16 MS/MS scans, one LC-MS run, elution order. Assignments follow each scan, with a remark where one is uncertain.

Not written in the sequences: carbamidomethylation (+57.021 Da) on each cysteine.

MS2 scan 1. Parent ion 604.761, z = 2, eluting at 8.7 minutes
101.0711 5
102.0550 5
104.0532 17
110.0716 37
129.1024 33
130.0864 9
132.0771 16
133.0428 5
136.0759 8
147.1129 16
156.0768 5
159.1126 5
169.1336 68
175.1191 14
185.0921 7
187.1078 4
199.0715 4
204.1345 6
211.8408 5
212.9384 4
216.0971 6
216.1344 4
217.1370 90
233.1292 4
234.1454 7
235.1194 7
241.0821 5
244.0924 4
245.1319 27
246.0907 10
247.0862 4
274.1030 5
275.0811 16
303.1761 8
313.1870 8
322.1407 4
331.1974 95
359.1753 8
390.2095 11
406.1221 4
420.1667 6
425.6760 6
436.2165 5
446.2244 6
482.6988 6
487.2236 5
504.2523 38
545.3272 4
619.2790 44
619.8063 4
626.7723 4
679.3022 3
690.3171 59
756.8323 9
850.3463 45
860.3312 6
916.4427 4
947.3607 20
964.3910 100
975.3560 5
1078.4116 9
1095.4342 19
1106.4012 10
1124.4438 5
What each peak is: {"y1 +R": 175.1191, "y3 +GA": 303.1761, "y4 +S": 390.2095, "y5 +N": 504.2523, "y6 +D": 619.2790, "y7 +A": 690.3171, "y8 +C": 850.3463, "y8++": 425.6760, "y9 +N": 964.3910, "y9++": 482.6988, "y10 +M": 1095.4342, "b2 +IM": 245.1319, "b3 +N": 359.1753, "y5-NH3": 487.2236, "y9-NH3": 947.3607, "y10-NH3": 1078.4116, "a2": 217.1370, "internal SGA": 216.0971, "internal MN": 246.0907, "internal NC-CO": 247.0862, "internal NC": 275.0811, "internal MNC": 406.1221, "immonium M": 104.0532, "immonium C(cam)": 133.0428}
Top hit: IMNCADNSGAR (very strong)
Modifications: only the fixed ones | Organism: Saccharomyces cerevisiae | Order taken from the database: G9-A10

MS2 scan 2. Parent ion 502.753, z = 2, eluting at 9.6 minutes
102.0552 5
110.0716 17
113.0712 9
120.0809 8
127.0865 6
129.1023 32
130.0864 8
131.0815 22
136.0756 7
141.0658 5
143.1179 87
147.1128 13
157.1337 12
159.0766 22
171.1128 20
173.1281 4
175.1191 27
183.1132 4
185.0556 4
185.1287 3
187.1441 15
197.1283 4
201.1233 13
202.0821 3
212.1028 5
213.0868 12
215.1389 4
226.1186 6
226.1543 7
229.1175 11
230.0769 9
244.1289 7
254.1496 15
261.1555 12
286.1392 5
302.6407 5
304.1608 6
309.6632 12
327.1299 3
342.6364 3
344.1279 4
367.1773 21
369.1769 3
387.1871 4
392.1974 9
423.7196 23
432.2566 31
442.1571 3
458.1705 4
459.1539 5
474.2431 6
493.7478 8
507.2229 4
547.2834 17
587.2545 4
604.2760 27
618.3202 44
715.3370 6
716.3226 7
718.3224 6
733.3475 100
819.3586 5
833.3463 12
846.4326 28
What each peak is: {"y1 +R": 175.1191, "y2 +E": 304.1608, "y3 +K": 432.2566, "y4 +D": 547.2834, "y5 +A": 618.3202, "y5++": 309.6632, "y6 +D": 733.3475, "y6++": 367.1773, "y7 +I": 846.4326, "y7++": 423.7196, "y8++ +T": 474.2431, "b2 +GT": 159.0766, "b4 +ID": 387.1871, "y6-H2O": 715.3370, "y6-NH3": 716.3226, "b2-H2O": 141.0658, "b3-H2O": 254.1496, "b4-H2O": 369.1769, "a2": 131.0815, "precursor-H2O++": 493.7478, "internal TI-CO": 187.1441, "internal TI-H2O": 197.1283, "internal ID-CO": 201.1233, "internal TI": 215.1389, "internal ID": 229.1175, "internal DK": 244.1289, "immonium E": 102.0552}
Top hit: GTIDADKER (very strong)
Modifications: none | Organism: Saccharomyces cerevisiae | Order taken from the database: none

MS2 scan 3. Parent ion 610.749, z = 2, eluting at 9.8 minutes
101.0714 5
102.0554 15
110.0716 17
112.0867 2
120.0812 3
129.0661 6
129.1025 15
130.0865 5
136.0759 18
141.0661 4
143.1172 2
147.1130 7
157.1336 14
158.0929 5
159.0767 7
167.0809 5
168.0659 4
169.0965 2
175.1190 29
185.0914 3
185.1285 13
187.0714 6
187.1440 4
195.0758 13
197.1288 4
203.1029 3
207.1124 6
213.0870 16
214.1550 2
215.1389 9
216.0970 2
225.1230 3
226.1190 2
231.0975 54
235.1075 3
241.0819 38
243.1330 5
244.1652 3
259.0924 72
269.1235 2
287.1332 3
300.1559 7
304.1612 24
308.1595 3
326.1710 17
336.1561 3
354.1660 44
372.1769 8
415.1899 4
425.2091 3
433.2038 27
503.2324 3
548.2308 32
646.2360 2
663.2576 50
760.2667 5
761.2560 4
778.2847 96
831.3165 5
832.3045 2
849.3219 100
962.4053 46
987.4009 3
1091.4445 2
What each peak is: {"y1 +R": 175.1190, "y2 +E": 304.1612, "y3 +E": 433.2038, "y4 +D": 548.2308, "y5 +D": 663.2576, "y6 +D": 778.2847, "y7 +A": 849.3219, "y8 +L": 962.4053, "y9 +E": 1091.4445, "b2 +EE": 259.0924, "b3 +L": 372.1769, "y1-NH3": 158.0929, "y2-NH3": 287.1332, "y3-H2O": 415.1899, "y5-NH3": 646.2360, "y6-H2O": 760.2667, "y6-NH3": 761.2560, "y7-H2O": 831.3165, "b2-H2O": 241.0819, "b3-H2O": 354.1660, "a1": 102.0554, "a2": 231.0975, "internal LA-CO": 157.1336, "internal AD-CO": 159.0767, "internal LA": 185.1285, "internal AD": 187.0714, "internal EL-CO": 215.1389, "internal EL-H2O": 225.1230, "internal EL": 243.1330, "internal LAD": 300.1559, "immonium R-NH3": 112.0867}
Top hit: EELADDDEER (very strong)
Modifications: none | Organism: Saccharomyces cerevisiae | Order taken from the database: none

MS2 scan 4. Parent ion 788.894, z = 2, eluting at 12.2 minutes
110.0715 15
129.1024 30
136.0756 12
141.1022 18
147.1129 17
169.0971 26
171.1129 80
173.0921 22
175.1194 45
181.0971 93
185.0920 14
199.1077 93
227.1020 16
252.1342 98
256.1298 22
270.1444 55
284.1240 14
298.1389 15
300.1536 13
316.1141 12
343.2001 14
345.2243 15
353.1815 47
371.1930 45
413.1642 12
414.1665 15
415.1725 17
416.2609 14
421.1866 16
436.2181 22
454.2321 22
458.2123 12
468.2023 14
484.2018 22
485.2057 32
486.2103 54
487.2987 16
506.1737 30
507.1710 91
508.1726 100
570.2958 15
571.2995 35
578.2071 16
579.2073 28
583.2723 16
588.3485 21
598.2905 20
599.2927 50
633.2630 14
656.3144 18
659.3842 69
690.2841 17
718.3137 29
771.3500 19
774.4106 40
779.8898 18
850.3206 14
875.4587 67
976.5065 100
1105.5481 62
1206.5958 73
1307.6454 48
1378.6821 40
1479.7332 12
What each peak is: {"y1 +R": 175.1194, "y3 +AV": 345.2243, "y4 +A": 416.2609, "y5 +A": 487.2987, "y6 +T": 588.3485, "y7 +A": 659.3842, "y8 +D": 774.4106, "y9 +T": 875.4587, "y10 +T": 976.5065, "y11 +E": 1105.5481, "y12 +T": 1206.5958, "y13 +T": 1307.6454, "y14 +A": 1378.6821, "y15 +T": 1479.7332, "b2 +PT": 199.1077, "b3 +A": 270.1444, "b4 +T": 371.1930, "b2-H2O": 181.0971, "b3-H2O": 252.1342, "b4-H2O": 353.1815, "b5-H2O": 454.2321, "b6-H2O": 583.2723, "a2": 171.1129, "a4": 343.2001, "precursor-H2O++": 779.8898, "internal TA": 173.0921}
Top hit: PTATTETTDATAAAVR (very strong)
Modifications: none | Organism: Saccharomyces cerevisiae | Order taken from the database: A14-V15

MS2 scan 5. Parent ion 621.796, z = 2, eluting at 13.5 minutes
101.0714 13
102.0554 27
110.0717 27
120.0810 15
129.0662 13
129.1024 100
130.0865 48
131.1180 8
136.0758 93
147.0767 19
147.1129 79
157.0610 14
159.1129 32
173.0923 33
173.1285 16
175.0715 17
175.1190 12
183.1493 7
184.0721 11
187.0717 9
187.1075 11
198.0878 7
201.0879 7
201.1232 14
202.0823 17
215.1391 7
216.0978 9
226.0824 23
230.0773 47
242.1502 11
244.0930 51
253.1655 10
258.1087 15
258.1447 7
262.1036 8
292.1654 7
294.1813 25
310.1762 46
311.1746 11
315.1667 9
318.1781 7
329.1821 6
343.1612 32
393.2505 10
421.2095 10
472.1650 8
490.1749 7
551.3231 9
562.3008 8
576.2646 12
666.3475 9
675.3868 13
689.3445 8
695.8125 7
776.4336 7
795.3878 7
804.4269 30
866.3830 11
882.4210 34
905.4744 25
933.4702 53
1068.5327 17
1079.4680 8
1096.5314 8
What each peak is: {"y1 +K": 147.1129, "y2 +F": 294.1813, "y3 +V": 393.2505, "y5 +SA": 551.3231, "y6 +D": 666.3475, "y7 +E": 795.3878, "y8 +S": 882.4210, "b2 +SS": 175.0715, "b3 +S": 262.1036, "y1-H2O": 129.1024, "y1-NH3": 130.0865, "b2-H2O": 157.0610, "b3-H2O": 244.0930, "b4-H2O": 343.1612, "a2": 147.0767, "internal SAV": 258.1447, "immonium E": 102.0554, "immonium F": 120.0810}
Top hit: SSSVSEDSAVFK (very strong)
Modifications: none | Organism: Saccharomyces cerevisiae | Order taken from the database: S8-A9

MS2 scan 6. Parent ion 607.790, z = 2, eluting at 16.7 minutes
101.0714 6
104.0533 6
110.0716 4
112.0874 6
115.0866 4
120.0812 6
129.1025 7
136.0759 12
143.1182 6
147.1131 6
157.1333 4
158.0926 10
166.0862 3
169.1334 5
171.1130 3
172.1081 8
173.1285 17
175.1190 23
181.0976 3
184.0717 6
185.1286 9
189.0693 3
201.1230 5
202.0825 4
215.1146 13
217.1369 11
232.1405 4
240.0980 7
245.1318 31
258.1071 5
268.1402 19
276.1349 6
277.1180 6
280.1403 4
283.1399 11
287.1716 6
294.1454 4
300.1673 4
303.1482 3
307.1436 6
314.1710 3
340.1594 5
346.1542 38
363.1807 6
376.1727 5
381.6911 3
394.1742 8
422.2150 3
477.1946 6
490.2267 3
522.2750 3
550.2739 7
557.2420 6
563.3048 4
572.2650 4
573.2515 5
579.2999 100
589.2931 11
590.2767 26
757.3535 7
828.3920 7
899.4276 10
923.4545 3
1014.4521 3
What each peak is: {"y1 +K": 147.1131, "y4 +NDN": 490.2267, "y5 +V": 589.2931, "y7 +FY": 899.4276, "y8 +D": 1014.4521, "b2 +TV": 201.1230, "y1-H2O": 129.1025, "y5-NH3": 572.2650, "a2": 173.1285, "immonium F": 120.0812, "immonium Y": 136.0759}
Top hit: TVDFYVNDNK (moderate)

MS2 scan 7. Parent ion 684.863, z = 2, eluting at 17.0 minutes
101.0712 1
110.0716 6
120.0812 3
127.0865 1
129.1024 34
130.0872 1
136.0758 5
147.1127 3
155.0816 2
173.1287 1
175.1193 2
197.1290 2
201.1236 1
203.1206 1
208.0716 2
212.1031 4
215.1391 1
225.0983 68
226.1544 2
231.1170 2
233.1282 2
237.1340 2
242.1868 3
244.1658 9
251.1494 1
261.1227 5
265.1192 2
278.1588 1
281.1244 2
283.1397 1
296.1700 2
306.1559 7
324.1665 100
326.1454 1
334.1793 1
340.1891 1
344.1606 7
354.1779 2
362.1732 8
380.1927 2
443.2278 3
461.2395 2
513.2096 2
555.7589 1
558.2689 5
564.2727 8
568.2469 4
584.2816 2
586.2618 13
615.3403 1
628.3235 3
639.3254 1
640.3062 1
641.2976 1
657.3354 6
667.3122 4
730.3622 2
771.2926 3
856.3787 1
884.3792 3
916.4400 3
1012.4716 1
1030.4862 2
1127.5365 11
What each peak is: {"y1 +K": 147.1127, "y2 +P": 244.1658, "y5 +EEL": 615.3403, "y6 +D": 730.3622, "y7 +W": 916.4400, "y8 +N": 1030.4862, "y9 +P": 1127.5365, "y9++": 564.2727, "y10++ +K": 628.3235, "b2 +IK": 242.1868, "b8": 1012.4716, "y1-H2O": 129.1024, "y1-NH3": 130.0872, "y2-H2O": 226.1544, "y9-NH3++": 555.7589}
Top hit: IKPNWDEELPK (strong)
Modifications: none | Organism: Saccharomyces cerevisiae | Order taken from the database: none

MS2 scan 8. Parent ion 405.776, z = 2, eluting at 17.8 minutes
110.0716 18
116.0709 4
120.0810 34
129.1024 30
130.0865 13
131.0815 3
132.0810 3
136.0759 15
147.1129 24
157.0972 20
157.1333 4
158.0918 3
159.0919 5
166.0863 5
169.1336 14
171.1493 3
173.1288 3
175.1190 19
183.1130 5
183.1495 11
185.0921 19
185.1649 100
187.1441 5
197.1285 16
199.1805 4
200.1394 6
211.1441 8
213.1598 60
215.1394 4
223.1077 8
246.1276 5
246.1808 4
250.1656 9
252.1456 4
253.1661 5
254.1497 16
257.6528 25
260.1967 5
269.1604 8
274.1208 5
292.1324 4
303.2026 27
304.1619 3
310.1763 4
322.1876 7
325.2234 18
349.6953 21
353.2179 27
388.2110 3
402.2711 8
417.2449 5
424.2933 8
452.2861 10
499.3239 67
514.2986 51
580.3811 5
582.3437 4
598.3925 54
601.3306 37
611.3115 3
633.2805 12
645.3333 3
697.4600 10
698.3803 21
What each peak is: {"y1 +K": 147.1129, "y2 +V": 246.1808, "y3 +G": 303.2026, "y4 +V": 402.2711, "y5 +P": 499.3239, "y5++": 250.1656, "y6 +V": 598.3925, "y7 +V": 697.4600, "b2 +LV": 213.1598, "y1-H2O": 129.1024, "y1-NH3": 130.0865, "a2": 185.1649, "internal PVG": 254.1497, "internal VPVG": 353.2179}
Top hit: LVVPVGVK (very strong)
Modifications: none | Organism: Saccharomyces cerevisiae | Order taken from the database: none

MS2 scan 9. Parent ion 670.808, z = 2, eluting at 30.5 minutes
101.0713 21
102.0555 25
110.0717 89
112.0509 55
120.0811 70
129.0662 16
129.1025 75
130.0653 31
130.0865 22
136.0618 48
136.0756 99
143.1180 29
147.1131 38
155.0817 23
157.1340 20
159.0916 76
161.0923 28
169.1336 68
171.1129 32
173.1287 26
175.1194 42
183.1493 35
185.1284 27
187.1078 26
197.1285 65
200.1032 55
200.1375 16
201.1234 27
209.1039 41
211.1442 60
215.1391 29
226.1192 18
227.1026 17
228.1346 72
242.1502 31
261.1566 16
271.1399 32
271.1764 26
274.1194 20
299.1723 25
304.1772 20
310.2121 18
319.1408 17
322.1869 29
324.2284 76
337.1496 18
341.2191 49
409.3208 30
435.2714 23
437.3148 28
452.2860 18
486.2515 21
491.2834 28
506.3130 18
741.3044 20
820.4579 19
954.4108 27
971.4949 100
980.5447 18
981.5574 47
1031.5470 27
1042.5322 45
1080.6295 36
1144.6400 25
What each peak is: {"y1 +K": 147.1131, "y2 +N": 261.1566, "y6": 741.3044, "y8 +NV": 954.4108, "b2 +WS": 274.1194, "y1-H2O": 129.1025, "y1-NH3": 130.0865, "immonium Y": 136.0756, "immonium W": 159.0916}
Top hit: WSINVDDYSNK (moderate)

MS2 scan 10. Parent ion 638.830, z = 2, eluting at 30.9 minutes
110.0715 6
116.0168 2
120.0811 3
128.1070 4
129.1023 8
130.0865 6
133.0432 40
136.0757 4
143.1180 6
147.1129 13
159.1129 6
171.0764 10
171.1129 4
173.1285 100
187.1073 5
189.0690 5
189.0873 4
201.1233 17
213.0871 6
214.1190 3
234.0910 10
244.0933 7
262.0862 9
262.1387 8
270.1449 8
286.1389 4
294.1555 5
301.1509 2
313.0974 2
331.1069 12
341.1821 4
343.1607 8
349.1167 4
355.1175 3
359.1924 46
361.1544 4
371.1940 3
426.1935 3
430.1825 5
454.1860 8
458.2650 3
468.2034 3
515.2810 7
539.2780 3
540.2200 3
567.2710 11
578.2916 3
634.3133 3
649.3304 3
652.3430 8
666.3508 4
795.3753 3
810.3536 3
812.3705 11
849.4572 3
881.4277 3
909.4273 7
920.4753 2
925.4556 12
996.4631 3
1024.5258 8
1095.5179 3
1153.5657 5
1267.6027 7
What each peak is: {"y1 +K": 147.1129, "y5": 578.2916, "y6 +A": 649.3304, "y8 +TV": 849.4572, "y9 +A": 920.4753, "b2 +GL": 171.1129, "b3 +D": 286.1389, "y1-H2O": 129.1023, "y1-NH3": 130.0865, "a2": 143.1180}
Top hit: GLDAATVAGWSTK (moderate)

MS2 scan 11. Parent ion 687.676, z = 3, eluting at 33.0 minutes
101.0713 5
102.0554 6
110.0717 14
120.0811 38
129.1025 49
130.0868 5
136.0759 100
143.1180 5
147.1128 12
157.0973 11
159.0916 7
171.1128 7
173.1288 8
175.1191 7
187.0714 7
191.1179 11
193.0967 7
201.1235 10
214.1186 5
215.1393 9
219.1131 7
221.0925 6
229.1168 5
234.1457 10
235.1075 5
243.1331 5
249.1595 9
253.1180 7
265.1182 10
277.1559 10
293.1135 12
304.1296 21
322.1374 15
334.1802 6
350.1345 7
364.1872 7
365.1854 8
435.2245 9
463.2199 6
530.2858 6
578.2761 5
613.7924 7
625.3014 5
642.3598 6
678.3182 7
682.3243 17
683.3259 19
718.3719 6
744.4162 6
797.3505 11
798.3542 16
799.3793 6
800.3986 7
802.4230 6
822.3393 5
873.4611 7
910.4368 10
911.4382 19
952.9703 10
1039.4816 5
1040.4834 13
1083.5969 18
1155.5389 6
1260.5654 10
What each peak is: {"y1 +R": 175.1191, "y4 +AHF": 530.2858, "y6 +TL": 744.4162, "y7 +E": 873.4611, "y9 +PI": 1083.5969, "y14++": 802.4230, "y17++ +GED": 952.9703, "b2 +GV": 157.0973, "b3 +G": 214.1186, "a2": 129.1025, "immonium Q": 101.0713, "immonium E": 102.0554, "immonium H": 110.0717, "immonium F": 120.0811}
Top hit: GVGEDGPTHQPIETLAHFR (strong)
Modifications: none | Organism: Saccharomyces cerevisiae | Order taken from the database: G1-V2, E4-D5, G6-Q10, P11-I12, T14-L15, A16-F18

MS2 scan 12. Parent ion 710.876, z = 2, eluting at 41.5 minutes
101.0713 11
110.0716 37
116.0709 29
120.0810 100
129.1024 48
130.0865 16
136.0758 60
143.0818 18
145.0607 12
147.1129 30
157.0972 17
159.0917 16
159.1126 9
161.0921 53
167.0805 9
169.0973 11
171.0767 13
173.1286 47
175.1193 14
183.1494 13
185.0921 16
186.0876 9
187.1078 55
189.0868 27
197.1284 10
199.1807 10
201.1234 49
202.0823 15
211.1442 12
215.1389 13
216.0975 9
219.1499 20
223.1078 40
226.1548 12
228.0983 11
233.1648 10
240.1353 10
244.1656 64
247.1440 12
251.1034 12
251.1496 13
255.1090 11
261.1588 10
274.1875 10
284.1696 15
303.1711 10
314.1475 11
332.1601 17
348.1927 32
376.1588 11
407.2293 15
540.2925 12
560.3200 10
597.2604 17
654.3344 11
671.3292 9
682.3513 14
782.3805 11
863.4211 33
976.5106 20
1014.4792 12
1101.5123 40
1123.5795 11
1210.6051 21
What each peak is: {"y1 +R": 175.1193, "y5": 560.3200, "y8 +STD": 863.4211, "y9 +L": 976.5106, "y10 +F": 1123.5795, "y11 +S": 1210.6051, "y12++ +P": 654.3344, "b2 +IP": 211.1442, "a2": 183.1494, "immonium F": 120.0810}
Top hit: IPSFLSTDNIGTR (strong)
Modifications: none | Organism: Saccharomyces cerevisiae | Order taken from the database: S6-D8, N9-T12

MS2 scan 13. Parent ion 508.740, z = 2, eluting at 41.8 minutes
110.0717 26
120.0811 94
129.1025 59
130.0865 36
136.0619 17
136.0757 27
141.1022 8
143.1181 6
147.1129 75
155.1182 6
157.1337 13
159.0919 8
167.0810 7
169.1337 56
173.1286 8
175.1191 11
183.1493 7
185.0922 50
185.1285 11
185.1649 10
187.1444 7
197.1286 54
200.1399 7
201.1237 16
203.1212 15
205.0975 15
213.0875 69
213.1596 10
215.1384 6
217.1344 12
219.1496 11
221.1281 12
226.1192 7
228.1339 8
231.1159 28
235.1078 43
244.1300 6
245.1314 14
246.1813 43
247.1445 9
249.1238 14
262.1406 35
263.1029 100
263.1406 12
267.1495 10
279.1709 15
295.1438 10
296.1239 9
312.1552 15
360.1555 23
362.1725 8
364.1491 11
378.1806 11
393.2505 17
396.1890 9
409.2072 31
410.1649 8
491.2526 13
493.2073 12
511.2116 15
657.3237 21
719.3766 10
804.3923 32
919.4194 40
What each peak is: {"y1 +K": 147.1129, "y2 +D": 262.1406, "y3 +F": 409.2072, "y5 +FT": 657.3237, "y6 +F": 804.3923, "y7 +D": 919.4194, "b2 +PD": 213.0875, "b3 +F": 360.1555, "y1-H2O": 129.1025, "y1-NH3": 130.0865, "y2-H2O": 244.1300, "a2": 185.0922, "internal TFD": 364.1491, "internal FFT-H2O": 378.1806, "internal FFT": 396.1890, "immonium F": 120.0811}
Top hit: PDFFTFDK (very strong)
Modifications: none | Organism: Saccharomyces cerevisiae | Order taken from the database: F4-T5

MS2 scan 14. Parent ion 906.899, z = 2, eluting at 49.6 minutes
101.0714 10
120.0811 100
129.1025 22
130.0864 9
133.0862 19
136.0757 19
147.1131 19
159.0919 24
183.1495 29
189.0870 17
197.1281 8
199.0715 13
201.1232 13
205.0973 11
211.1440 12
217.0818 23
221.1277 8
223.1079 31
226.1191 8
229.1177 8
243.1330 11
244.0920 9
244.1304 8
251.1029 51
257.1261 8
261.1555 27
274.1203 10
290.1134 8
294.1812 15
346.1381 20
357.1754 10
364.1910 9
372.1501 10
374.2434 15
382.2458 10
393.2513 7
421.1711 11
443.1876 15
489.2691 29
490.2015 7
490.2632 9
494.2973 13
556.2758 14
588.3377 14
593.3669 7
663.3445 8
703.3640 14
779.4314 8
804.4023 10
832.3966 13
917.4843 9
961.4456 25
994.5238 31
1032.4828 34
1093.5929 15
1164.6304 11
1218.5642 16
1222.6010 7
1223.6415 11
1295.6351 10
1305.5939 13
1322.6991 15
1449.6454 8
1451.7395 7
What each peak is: {"y1 +K": 147.1131, "y2 +N": 261.1555, "y3 +L": 374.2434, "y4 +D": 489.2691, "y5 +V": 588.3377, "y6 +D": 703.3640, "y7 +E": 832.3966, "y8 +E": 961.4456, "y9 +A": 1032.4828, "y10 +W": 1218.5642, "y11 +S": 1305.5939, "y13 +GS": 1449.6454, "b2 +DT": 217.0818, "b4 +FG": 421.1711, "y1-H2O": 129.1025, "y1-NH3": 130.0864, "y2-NH3": 244.1304, "b2-H2O": 199.0715, "b3-H2O": 346.1381, "a2": 189.0870, "internal DL-CO": 201.1232, "internal FG": 205.0973, "internal DL": 229.1177, "internal SW": 274.1203, "immonium F": 120.0811, "immonium W": 159.0919}
Top hit: DTFGSSWAEEDVDLNK (very strong)
Modifications: none | Organism: Saccharomyces cerevisiae | Order taken from the database: D1-T2

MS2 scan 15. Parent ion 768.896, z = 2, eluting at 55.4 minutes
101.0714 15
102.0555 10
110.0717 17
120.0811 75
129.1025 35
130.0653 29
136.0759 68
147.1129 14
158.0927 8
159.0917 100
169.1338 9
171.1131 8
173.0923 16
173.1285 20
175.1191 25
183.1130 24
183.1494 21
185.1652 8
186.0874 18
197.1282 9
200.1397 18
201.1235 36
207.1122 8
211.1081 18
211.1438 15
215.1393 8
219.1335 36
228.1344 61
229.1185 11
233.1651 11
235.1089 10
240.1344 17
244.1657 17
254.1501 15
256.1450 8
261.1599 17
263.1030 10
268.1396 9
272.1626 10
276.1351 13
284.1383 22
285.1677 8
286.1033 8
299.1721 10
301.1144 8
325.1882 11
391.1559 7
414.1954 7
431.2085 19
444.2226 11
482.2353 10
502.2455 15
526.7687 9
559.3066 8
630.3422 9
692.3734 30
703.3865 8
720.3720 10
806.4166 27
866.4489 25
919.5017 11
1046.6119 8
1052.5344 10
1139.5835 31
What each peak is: {"y2 +TV": 219.1335, "y6": 720.3720, "b2 +LN": 228.1344, "b3 +A": 299.1721, "b4 +D": 414.1954, "y2-H2O": 201.1235, "y3-H2O": 272.1626, "b2-NH3": 211.1081, "a2": 200.1397, "internal NAD": 301.1144, "internal PWF": 431.2085, "internal PWFA": 502.2455, "internal KPWF": 559.3066, "immonium Q": 101.0714, "immonium F": 120.0811, "immonium W": 159.0917}
Top hit: LNADFQKPWFATV (moderate)

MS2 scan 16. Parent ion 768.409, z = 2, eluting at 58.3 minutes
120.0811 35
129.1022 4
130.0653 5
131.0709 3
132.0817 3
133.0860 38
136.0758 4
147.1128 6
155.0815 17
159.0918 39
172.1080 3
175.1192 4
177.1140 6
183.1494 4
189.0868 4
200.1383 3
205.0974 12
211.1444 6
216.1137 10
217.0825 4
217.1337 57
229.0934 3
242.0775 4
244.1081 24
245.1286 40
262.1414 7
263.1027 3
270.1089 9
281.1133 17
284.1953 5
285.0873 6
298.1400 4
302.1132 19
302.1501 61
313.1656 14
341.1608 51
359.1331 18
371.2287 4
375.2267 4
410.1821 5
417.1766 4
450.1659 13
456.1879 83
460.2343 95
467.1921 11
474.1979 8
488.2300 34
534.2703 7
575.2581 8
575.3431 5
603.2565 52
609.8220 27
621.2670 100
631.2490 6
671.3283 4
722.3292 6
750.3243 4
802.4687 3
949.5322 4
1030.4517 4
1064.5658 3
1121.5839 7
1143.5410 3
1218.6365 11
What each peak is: {"y1 +K": 147.1128, "y2 +D": 262.1414, "y3 +L": 375.2267, "y5 +SL": 575.3431, "y7 +NL": 802.4687, "y8 +F": 949.5322, "y9 +D": 1064.5658, "y10 +G": 1121.5839, "y11 +P": 1218.6365, "y11++": 609.8220, "b2 +FG": 205.0974, "y1-H2O": 129.1022, "immonium F": 120.0811}
Top hit: FGLPGDFNLSLLDK (strong)
Modifications: none | Order taken from the database: F1-G2, N8-L9, S10-L11

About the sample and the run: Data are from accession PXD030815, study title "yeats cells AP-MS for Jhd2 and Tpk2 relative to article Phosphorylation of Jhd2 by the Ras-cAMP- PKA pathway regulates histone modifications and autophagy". Sample organism: Saccharomyces cerevisiae. The study asks how glucose availability, via the Ras-cAMP-PKA pathway, regulates histone H3K4 trimethylation through phosphorylation of the demethylase Jhd2 by the PKA subunit Tpk2. Affinity purification-mass spectrometry of tagged Jhd2 and Tpk2 from yeast was used to find interacting proteins and to map Jhd2 phosphorylation sites (S321, S340). Yeast grown in YPD to OD600 1.0; bead-beater lysis; anti-FLAG or IgG bead pull-down of tagged bait; on-bead reduction, alkylation, trypsin digestion; C18 desalting; nanoLC (PepMap C18, 70 min gradient) on Q Exactive HF, DDA; Proteome Discoverer search with phosphosites. Sample details: material: affinity-purified protein complexes from cell lysate; medium: YPD rich medium; time: grown to OD600 1.0; extract: anti-FLAG or IgG bead affinity purification, on-bead trypsin digest. The digestion used trypsin. Acquisition details: instrument Q Exactive HF, fragmentation HCD.